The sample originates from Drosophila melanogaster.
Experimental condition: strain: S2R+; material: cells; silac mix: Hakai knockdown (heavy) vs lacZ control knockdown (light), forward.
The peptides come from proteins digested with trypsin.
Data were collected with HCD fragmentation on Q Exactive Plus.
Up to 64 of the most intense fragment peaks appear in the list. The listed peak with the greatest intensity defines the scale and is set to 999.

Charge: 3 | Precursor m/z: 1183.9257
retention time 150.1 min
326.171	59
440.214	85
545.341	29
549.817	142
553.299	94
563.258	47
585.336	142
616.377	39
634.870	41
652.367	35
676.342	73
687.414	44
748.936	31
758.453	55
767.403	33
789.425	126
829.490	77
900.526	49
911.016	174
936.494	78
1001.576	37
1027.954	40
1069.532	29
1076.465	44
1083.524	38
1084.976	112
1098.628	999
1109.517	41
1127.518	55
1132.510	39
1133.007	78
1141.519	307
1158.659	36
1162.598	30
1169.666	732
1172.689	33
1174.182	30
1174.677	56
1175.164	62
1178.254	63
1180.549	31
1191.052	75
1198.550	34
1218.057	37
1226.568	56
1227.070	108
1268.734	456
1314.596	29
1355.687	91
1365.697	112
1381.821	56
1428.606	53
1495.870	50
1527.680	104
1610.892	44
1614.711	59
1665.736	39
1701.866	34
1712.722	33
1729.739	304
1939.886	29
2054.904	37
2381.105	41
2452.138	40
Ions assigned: {"y6": 545.341, "y7 +A": 616.377, "y8 +A": 687.414, "y9 +A": 758.453, "y10 +A": 829.490, "y11 +A": 900.526, "y12 +T": 1001.576, "y13 +P": 1098.628, "y13^2+": 549.817, "y14 +A": 1169.666, "y14^2+": 585.336, "y15 +V": 1268.734, "y15^2+": 634.870, "y16 +L": 1381.821, "y17 +N": 1495.870, "y18 +D": 1610.892, "y20^2+ +PL": 911.016, "b4": 563.258, "b5 +L": 676.342, "b6 +L": 789.425, "b7 +F": 936.494, "b8 +M(ox)": 1083.524, "b9 +D": 1198.550, "b11 +DD": 1428.606, "b12 +V": 1527.680, "b13 +S": 1614.711, "b14 +D": 1729.739, "b16 +PL": 1939.886, "b17 +D": 2054.904, "b17^2+": 1027.954, "b18^2+ +N": 1084.976, "b19^2+ +L": 1141.519, "b20 +V": 2381.105, "b20^2+": 1191.052, "b21 +A": 2452.138, "b21^2+": 1226.568, "b9-H2O": 1180.549, "b14-CH4SO": 1665.736, "b14-NH3": 1712.722, "b18-NH3^2+": 1076.465, "b19-H2O^2+": 1132.510, "b19-NH3^2+": 1133.007, "b21-NH3^2+": 1218.057, "precursor-CH4SO^3+": 1162.598, "precursor-NH3^3+": 1178.254, "DPL internal": 326.171, "PLDN internal": 440.214, "PLDNL internal": 553.299, "PLDNLV internal": 652.367, "b21^2+ 13C": 1227.070}
Proposed peptides:
1) NRYELLFM(ox)DDDVSDPLDNLVAPTAAAAAAAAGKK (99%)
Mods: oxidation on M8; Precursor error: +2.7 ppm; Cleavages seen: 23 of 33; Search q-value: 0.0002; Protein match: LD07162p (vig, Q9V426); Neutral mass: 3548.755 Da